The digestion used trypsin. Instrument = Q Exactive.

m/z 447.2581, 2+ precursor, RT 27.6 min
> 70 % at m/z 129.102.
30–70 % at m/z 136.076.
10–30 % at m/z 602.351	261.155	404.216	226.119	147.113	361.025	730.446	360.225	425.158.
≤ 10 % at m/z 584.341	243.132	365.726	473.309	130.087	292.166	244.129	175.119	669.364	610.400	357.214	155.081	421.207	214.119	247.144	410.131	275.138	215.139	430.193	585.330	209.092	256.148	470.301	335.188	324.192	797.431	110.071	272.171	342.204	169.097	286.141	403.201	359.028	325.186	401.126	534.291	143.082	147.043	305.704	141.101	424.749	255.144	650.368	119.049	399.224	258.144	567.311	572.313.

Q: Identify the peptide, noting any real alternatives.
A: YKELVNK, 0.99

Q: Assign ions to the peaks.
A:
y1 147.113
y2 261.155
y3 360.225
y4 473.309
y5 602.351
y6 730.446
y6(2+) 365.726
b2 292.166
b3 421.207
b4 534.291
y1-H2O 129.102
y1-NH3 130.087
y2-NH3 244.129
y5-H2O 584.341
y5-NH3 585.330
y6-NH3(2+) 357.214
b2-NH3 275.138
b3-H2O 403.201
int(VN) 214.119
int(EL-CO) 215.139
int(EL) 243.132
int(KE) 258.144
int(ELV-H2O) 324.192
int(ELV) 342.204
int(KELV) 470.301
imm. Y 136.076